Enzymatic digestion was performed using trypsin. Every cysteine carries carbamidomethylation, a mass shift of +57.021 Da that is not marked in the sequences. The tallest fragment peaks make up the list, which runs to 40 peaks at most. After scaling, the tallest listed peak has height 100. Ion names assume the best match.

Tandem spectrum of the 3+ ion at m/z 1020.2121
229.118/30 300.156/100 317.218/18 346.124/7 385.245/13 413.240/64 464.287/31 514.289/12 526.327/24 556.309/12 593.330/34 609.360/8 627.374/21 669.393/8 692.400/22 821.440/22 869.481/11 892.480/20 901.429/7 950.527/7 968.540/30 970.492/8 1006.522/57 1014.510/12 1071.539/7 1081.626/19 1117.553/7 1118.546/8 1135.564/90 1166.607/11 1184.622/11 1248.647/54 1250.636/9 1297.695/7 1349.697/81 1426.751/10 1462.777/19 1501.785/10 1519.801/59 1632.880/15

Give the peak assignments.
317.218 = y3 +LGK | 464.287 = y4 +F | 593.330 = y5 +E | 692.400 = y6 +V | 821.440 = y7 +E | 892.480 = y8 +A | 1006.522 = y9 +N | 1135.564 = y10 +E | 1248.647 = y11 +L | 1349.697 = y12 +T | 1462.777 = y13 +L | 1519.801 = y14 +G | 1632.880 = y15 +L | 229.118 = b2 +DI | 300.156 = b3 +A | 413.240 = b4 +I | 526.327 = b5 +L | 627.374 = b6 +T | 869.481 = b9 +GGQ | 968.540 = b10 +V | 1081.626 = b11 +I | 1297.695 = b13 +SE | 1426.751 = b14 +E | 1117.553 = y10-H2O | 1118.546 = y10-NH3 | 1501.785 = y14-H2O | 609.360 = b6-H2O | 950.527 = b10-H2O | 385.245 = a4 | 346.124 = int. SEE

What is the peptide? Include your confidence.
DIAILTGGQVISEELGLTLENAEVEFLGK (prob. 99%)

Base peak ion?
m/z 300.156, ion b3, the first 3 residues (DIA), charge 1+.

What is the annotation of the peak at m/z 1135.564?
The peak at m/z 1135.564 is assigned to y10, which represents the last 10 residues (ENAEVEFLGK), charge 1+.

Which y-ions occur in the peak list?
y3, y4, y5, y6, y7, y8, y9, y10, y11, y12, y13, y14 and y15.